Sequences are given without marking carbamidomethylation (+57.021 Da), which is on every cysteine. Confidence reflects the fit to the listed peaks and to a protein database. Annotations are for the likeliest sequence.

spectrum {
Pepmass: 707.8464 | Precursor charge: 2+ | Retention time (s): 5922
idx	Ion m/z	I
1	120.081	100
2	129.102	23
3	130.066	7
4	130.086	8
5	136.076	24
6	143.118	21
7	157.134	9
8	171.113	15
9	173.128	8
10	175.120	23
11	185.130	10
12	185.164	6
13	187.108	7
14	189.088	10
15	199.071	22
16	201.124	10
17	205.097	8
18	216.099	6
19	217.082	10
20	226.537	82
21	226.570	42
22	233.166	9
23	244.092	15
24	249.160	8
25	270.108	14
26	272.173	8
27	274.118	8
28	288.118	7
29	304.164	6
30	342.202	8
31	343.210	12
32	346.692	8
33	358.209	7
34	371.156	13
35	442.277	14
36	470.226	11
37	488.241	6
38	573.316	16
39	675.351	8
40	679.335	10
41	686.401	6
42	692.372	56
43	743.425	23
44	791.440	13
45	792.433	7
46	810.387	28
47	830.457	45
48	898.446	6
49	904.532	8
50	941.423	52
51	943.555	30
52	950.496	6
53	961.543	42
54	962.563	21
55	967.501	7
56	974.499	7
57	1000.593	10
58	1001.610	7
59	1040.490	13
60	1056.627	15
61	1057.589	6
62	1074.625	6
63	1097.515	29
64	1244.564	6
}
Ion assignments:
* 175.120 = y1
* 304.164 = y2
* 679.335 = y5
* 810.387 = y6
* 941.423 = y7
* 1040.490 = y8
* 1097.515 = y9
* 1244.564 = y10
* 171.113 = b2
* 143.118 = a2
* 120.081 = Imm-F
Possible identities:
* GLFGVMMEVFER (99%)
Modifications: none | Calculated mass: 1413.6785 Da | Precursor mass error: -0.2 ppm | Explained intensity: 28% | Backbone bonds with an ion: 8 of 11 | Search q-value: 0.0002 | Precursor neutral mass: 1413.678 Da | Order taken from the database: G1-L2, E8-F10

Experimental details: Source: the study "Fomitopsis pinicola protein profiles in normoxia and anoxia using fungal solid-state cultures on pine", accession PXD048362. In terms of species, the sample is from Fomitopsis pinicola. Enzyme: trypsin. The experiment used Orbitrap Exploris 480 as its mass spectrometer.